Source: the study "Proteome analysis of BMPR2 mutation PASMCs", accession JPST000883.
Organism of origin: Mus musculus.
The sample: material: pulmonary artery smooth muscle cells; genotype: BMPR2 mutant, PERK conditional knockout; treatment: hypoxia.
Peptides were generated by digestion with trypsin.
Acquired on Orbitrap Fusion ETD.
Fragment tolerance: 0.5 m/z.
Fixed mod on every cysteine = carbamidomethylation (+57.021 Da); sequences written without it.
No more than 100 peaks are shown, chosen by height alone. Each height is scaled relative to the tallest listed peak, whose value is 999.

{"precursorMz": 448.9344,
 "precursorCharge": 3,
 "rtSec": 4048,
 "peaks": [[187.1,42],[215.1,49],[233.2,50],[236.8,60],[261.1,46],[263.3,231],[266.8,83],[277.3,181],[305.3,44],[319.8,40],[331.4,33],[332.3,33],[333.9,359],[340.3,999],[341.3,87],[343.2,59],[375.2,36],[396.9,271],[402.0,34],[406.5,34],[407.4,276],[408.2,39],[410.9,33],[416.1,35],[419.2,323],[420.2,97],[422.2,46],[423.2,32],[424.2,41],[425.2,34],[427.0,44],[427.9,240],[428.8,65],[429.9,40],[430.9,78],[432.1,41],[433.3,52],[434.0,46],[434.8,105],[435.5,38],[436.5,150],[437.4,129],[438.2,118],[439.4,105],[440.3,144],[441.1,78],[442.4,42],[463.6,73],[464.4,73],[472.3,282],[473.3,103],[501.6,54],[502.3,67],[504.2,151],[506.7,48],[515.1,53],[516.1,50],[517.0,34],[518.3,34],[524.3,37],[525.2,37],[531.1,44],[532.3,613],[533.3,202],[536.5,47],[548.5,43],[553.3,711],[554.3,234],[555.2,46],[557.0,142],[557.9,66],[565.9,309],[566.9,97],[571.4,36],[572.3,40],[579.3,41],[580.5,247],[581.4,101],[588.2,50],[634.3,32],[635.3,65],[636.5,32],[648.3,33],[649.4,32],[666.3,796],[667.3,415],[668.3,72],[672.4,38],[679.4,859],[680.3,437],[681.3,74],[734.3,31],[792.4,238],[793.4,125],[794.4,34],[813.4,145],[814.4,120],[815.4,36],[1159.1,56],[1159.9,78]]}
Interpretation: TLQPLLFINSAK (99%)
Mods: none
Molecular formula: C63H105N15O17
Error: +0.1 ppm
Cleavages seen: 8 of 11
Protein: Platelet-activating factor acetylhydrolase (Pla2g7, Q60963)
Location: 309-320
Neutral mass: 1343.781 Da
Fragment assignments: a2 (187.1) | b2 (215.1) | y5^2 (266.8) | b5^2 (277.3) | y3 (305.3) | b6^2 (333.9) | y6^2 (340.3) | b3 (343.2) | y7^2 (396.9) | b7^2 (407.4) | y4 (419.2) | y4 iso1 (420.2) | b4-H2O (422.2) | b4 (440.3) | y5 (532.3) | y5 iso1 (533.3) | b5 (553.3) | b5 iso1 (554.3) | y10-H2O^2 (557.0) | y10^2 (565.9) | b6 (666.3) | b6 iso1 (667.3) | y6 (679.4) | y6 iso1 (680.3) | y7 (792.4) | y7 iso1 (793.4) | b7 (813.4)